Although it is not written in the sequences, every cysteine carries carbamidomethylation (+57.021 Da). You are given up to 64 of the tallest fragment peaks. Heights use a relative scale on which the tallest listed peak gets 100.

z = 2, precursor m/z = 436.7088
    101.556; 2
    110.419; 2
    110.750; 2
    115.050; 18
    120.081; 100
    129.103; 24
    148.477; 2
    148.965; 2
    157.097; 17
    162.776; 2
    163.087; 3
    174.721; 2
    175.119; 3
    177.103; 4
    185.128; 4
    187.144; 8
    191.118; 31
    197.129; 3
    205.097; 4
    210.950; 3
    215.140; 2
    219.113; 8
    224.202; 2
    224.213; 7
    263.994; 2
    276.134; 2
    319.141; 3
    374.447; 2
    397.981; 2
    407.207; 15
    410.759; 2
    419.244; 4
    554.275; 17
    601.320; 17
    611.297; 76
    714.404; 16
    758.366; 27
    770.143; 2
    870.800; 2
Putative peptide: (+43.01)-AFGFMTR
P(correct): 98%
Other contenders: none found
Theoretical neutral mass: 871.4011 Da
Error: +2.3 ppm
Share of listed intensity explained: 60%
Bond coverage: 5 of 6
Source protein: Pterin-4-alpha-carbinolamine dehydratase (PCBD1, P61457)
Residues: 46-52
Observed mass: 871.403 Da
Stretches of unproven order: M5-T6
Ions assigned:
115.05 → b1
120.08 → immonium F
175.12 → y1
177.10 → internal FG-CO
205.10 → internal FG
319.14 → b3
407.21 → y3
554.28 → y4
611.30 → y5
758.37 → y6

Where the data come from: Sample organism: Homo sapiens. Digestion was done with trypsin. The spectra were recorded with HCD fragmentation.